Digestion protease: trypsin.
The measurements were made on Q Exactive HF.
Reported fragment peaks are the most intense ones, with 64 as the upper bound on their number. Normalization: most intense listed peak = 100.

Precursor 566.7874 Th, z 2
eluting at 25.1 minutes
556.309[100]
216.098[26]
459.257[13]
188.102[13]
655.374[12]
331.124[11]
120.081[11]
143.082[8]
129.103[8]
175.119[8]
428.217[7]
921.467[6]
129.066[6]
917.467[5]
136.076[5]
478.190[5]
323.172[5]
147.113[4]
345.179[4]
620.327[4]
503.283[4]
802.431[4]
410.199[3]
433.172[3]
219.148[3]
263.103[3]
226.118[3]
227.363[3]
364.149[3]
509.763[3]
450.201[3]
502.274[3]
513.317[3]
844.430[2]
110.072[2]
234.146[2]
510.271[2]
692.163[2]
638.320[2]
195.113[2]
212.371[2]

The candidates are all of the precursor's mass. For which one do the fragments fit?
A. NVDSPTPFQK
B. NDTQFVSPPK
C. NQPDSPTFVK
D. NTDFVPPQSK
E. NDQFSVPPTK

NTDFVPPQSK, choice D.

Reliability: very high
Peaks accounted for: 147.113 = y1; 234.146 = y2; 459.257 = y4; 556.309 = y5; 655.374 = y6; 802.431 = y7; 917.467 = y8; 509.763 = y9(2+); 216.098 = b2; 331.124 = b3; 478.190 = b4; 129.103 = y1-18; 345.179 = y3-17; 188.102 = a2; 195.113 = internal PP; 226.118 = internal PQ; 263.103 = internal DF; 323.172 = internal PPQ; 364.149 = internal TDF; 410.199 = internal PPQS; 120.081 = Imm-F